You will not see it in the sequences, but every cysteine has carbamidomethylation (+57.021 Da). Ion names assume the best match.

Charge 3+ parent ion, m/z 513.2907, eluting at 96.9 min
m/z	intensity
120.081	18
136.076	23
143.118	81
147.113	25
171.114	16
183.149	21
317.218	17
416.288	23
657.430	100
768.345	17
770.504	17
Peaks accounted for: 147.113 y1 +K | 317.218 y3 +GL | 416.288 y4 +V | 657.430 y7 +GAL | 770.504 y8 +L | 171.114 b2 +AV | 768.345 b9 | 143.118 a2
Potential peptides:
  AVGGPAEDALGALVGLK - fairly high
Modified residues: none | Share of listed intensity explained: 83% | Cleavages seen: 6 of 16 | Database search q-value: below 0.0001 | Observed mass: 1536.850 Da

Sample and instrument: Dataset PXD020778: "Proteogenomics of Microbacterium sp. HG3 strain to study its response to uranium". Sample origin: Microbacterium sp. Experimental condition: strain: HG3. Digestion protease: trypsin. The instrument in this experiment was Q Exactive HF.